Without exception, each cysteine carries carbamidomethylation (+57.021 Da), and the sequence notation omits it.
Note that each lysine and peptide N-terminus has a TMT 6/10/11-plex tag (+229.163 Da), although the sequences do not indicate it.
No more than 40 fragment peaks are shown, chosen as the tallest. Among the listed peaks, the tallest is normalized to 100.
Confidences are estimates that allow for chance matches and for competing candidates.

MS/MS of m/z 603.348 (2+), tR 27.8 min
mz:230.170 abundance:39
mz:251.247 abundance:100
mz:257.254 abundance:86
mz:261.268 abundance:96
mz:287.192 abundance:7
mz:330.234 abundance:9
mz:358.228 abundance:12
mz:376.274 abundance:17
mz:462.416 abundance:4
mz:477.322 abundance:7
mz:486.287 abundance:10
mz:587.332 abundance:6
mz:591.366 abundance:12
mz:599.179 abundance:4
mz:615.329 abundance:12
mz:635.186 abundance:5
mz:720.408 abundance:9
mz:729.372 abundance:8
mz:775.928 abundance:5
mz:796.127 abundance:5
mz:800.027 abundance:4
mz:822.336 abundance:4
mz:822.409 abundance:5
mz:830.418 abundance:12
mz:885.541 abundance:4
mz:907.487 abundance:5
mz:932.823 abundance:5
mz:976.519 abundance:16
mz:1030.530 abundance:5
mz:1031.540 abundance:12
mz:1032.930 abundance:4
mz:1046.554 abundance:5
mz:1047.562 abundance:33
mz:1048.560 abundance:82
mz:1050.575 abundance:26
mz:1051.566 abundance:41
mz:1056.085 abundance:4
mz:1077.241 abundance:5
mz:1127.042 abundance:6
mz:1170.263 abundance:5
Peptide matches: {"GAQENTK": "confident, 99%"}
Mods: only the fixed ones; Calculated monoisotopic mass: 1204.6817 Da; Explained intensity: 22%; Backbone bonds with an ion: 6 of 6; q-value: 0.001; Species: Mytilus galloprovincialis; Measured neutral mass: 1204.681 Da
Marked peaks:
- cleaved tag, 230.170
- b1, 287.192
- a2, 330.234
- b2, 358.228
- y1, 376.274
- y2, 477.322
- b3, 486.287
- a4, 587.332
- y3, 591.366
- b4, 615.329
- y4, 720.408
- b5, 729.372
- b6, 830.418

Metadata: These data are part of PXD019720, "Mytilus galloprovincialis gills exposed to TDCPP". The sample derives from Mytilus galloprovincialis. The sample: run type: fraction series; material: gills; mixed conditions: control, solvent control (acetone) and TDCPP 10 µg/L at 7 and 28 days; extract: high pH reversed-phase peptide fraction; fraction: fraction 3. Proteins were subjected to digestion with trypsin. Spectra were acquired on LTQ Orbitrap Elite.